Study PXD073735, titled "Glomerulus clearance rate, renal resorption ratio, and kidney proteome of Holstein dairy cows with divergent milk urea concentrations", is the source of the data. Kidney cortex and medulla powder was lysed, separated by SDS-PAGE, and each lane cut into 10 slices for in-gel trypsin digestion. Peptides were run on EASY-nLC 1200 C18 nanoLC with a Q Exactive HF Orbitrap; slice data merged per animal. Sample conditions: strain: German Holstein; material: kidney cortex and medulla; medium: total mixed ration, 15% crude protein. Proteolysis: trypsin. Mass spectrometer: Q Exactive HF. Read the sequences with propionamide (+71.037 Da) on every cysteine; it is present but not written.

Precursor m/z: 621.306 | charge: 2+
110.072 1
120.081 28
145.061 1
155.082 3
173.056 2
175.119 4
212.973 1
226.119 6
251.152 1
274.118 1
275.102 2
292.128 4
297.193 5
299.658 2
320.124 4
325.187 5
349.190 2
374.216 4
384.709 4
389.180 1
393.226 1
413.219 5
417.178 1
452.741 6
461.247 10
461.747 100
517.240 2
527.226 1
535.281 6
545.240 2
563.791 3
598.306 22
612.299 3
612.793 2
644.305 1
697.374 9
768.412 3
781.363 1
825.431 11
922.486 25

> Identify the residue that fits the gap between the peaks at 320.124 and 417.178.
The gap equals 97.054 and corresponds to proline (P), which has a residue mass of 97.053.

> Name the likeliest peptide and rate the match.
1. N[+0.9840]GFPGAVHSGAAR, 99%

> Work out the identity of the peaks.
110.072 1 imm(H)
120.081 28 imm(F)
145.061 1 a2
155.082 3 int PG
173.056 2 b2
175.119 4 y1
212.973 1 none
226.119 6 int PGA
251.152 1 none
274.118 1 none
275.102 2 none
292.128 4 a3
297.193 5 none
299.658 2 y6²⁺
320.124 4 b3
325.187 5 int PGAV
349.190 2 y7²⁺
374.216 4 y4
384.709 4 y8²⁺
389.180 1 a4
393.226 1 none
413.219 5 y9²⁺
417.178 1 b4
452.741 6 y10-H2O²⁺
461.247 10 y5
461.747 100 y10²⁺
517.240 2 a6
527.226 1 b6-H2O
535.281 6 y11²⁺
545.240 2 b6
563.791 3 y12²⁺
598.306 22 y6
612.299 3 p-H2O²⁺
612.793 2 p-NH3²⁺
644.305 1 b7
697.374 9 y7
768.412 3 y8
781.363 1 b8
825.431 11 y9
922.486 25 y10

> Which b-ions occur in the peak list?
b2, b3, b4, b6, b7 and b8.

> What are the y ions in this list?
y1, y4, y5, y6, y7, y8, y9, y10, y11 and y12.

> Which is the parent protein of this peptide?
Peroxisomal trans-2-enoyl-CoA reductase (PECR, A0AAA9TYP4), residues 165 to 177.

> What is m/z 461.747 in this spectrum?
mz=461.747; ion=y10²⁺; description=the last 10 residues (PGAVHSGAAR), charge 2+